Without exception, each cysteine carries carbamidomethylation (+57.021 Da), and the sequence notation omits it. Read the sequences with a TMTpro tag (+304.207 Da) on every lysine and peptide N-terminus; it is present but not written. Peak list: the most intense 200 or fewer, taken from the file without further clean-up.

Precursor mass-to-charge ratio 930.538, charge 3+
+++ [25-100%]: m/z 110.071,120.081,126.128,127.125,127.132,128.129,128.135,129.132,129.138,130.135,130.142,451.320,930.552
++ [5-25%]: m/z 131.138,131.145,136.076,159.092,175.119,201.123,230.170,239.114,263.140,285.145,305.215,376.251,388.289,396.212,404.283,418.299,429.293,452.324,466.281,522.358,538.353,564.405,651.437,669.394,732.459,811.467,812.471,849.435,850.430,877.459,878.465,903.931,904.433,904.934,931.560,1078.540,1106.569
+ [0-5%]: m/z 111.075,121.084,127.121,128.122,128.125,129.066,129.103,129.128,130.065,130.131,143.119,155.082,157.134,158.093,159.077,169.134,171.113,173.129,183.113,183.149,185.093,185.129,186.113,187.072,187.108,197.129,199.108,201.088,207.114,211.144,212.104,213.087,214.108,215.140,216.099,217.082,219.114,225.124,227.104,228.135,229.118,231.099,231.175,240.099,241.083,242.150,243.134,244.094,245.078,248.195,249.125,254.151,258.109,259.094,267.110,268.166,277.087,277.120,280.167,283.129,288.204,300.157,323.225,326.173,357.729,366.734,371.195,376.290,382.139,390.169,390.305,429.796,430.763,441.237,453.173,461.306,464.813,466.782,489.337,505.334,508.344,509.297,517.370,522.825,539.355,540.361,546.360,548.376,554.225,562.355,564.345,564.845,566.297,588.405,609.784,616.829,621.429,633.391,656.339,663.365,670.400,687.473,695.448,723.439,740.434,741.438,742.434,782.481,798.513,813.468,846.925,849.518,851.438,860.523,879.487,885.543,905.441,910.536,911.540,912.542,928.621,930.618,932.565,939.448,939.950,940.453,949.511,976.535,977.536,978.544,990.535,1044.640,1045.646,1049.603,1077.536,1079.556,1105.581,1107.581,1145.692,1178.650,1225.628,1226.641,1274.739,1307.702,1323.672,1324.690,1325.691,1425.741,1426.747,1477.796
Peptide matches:
* LQSVQALTEIQEFISFISK (99%)
Modified residues: only the fixed ones
Formula: C116[13C]14H211N25[15N]4O37
Cleavages seen: 13 of 18
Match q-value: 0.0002
Source protein: DNA-dependent protein kinase catalytic subunit (PRKDC, P78527)
Residues: 3129-3147
Identified fragments: 451.320 = y(1) | 538.353 = y(2) | 651.437 = y(3) | 798.513 = y(4) | 885.543 = y(5) | 418.299 = b(1) | 546.360 = b(2) | 633.391 = b(3) | 732.459 = b(4) | 860.523 = b(5) | 1044.640 = b(7) | 1145.692 = b(8) | 1274.739 = b(9) | 564.345 = y(7)-H2O 2+ | 390.305 = a(1) | 371.195 = int(EIQ) | 120.081 = imm(F) | 305.215 = intact tag | 126.128 = reporter | 127.121 = reporter | 127.125 = reporter | 127.132 = reporter | 128.122 = reporter | 128.125 = reporter | 128.129 = reporter | 128.135 = reporter | 129.128 = reporter | 129.132 = reporter | 129.138 = reporter | 130.131 = reporter | 130.135 = reporter | 130.142 = reporter | 131.138 = reporter | 131.145 = reporter | 121.084 = imm(F) isotope | 452.324 = y(1) isotope | 539.355 = y(2) isotope | 540.361 = y(2) 2nd isotope | 564.845 = y(7)-H2O 2+ isotope | 1045.646 = b(7) isotope

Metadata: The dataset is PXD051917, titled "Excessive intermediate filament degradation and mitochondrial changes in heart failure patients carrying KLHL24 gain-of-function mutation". The sample was taken from Homo sapiens. The sample was digested using trypsin. Acquisition details: instrument Orbitrap Exploris 480, fragmentation HCD.